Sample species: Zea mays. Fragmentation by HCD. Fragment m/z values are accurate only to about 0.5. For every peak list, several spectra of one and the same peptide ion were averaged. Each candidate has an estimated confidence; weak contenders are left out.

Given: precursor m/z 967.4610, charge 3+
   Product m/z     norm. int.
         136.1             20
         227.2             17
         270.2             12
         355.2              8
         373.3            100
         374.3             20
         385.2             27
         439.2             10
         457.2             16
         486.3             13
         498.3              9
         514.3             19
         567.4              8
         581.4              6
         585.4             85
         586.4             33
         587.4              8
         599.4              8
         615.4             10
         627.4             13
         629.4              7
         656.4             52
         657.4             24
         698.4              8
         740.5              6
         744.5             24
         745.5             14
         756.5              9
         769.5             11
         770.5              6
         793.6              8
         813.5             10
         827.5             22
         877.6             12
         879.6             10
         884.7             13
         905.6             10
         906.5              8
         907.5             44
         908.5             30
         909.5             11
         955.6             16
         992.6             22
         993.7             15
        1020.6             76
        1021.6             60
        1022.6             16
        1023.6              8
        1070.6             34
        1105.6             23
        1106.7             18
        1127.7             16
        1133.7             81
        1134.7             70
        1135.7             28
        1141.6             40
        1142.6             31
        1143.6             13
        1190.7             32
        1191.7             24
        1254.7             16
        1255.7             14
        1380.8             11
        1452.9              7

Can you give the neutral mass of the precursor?
Evaluating 3 × (m/z − 1.00728) gives 2899.361 Da.

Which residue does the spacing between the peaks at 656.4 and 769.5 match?
The separation is 113.1, consistent with leucine or isoleucine (L/I) at residue mass 113.1.

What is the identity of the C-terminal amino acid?
Lysine, written K.

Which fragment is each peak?
136.1 → Y immonium
355.2 → b3-H2O or y3-H2O
373.3 → y3 or b3
385.2 → y7^2
486.3 → b4
567.4 → y5-H2O or b9^2
585.4 → y5
586.4 → y5 13C
615.4 → b5
656.4 → y6
657.4 → y6 13C
744.5 → b6
745.5 → b6 13C
769.5 → y7
770.5 → y7 13C
884.7 → y17^2
907.5 → b7
908.5 → b7 13C
955.6 → y9
992.6 → a8
1020.6 → b8
1021.6 → b8 13C
1070.6 → y10
1105.6 → a9
1133.7 → b9
1134.7 → b9 13C
1141.6 → y11
1142.6 → y11 13C
1190.7 → b10
1191.7 → b10 13C
1254.7 → y12
1255.7 → y12 13C

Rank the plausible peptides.
DTRIEEYIIGPDDELADEGLAPDPEK
Reliability: 0.99

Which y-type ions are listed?
y5, y6, y7, y9, y10, y11, y12 and y17.

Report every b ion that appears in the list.
b4, b5, b6, b7, b8, b9 and b10.

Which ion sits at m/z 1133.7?
It is b9 at m/z 1133.7: the first 9 residues (DTRIEEYII), charge 1+.